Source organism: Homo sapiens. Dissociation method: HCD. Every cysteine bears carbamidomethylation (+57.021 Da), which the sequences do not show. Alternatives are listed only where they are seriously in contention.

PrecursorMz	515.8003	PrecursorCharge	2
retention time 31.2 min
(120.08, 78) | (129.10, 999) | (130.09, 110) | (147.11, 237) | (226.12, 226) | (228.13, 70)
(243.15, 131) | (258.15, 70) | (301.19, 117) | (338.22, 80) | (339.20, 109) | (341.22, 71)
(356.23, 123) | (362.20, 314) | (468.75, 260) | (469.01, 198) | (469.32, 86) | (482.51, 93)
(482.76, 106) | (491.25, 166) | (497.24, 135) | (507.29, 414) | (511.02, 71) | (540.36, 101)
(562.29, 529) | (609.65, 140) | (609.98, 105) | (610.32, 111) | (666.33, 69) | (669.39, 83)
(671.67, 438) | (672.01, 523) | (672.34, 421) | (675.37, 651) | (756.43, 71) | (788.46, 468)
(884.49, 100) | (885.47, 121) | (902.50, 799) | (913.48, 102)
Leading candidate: KNILAESQK
How sure: 99%
Modified residues: none
Calculated mass: 1029.5819 Da
Intensity explained: 67%
Bond coverage: 8 of 8
Species: Homo sapiens
Order not fixed by the main ion series: none
Fragment assignments:
  147.11 y1
  362.20 y3
  491.25 y4
  562.29 y5
  675.37 y6
  788.46 y7
  902.50 y8
  243.15 b2
  356.23 b3
  469.32 b4
  540.36 b5
  669.39 b6
  756.43 b7
  884.49 b8
  129.10 y1-H2O
  130.09 y1-NH3
  258.15 y2-NH3
  885.47 y8-NH3
  226.12 b2-NH3
  338.22 b3-H2O
  339.20 b3-NH3
  507.29 precursor-NH3 2+
  228.13 internal NI
  341.22 internal NIL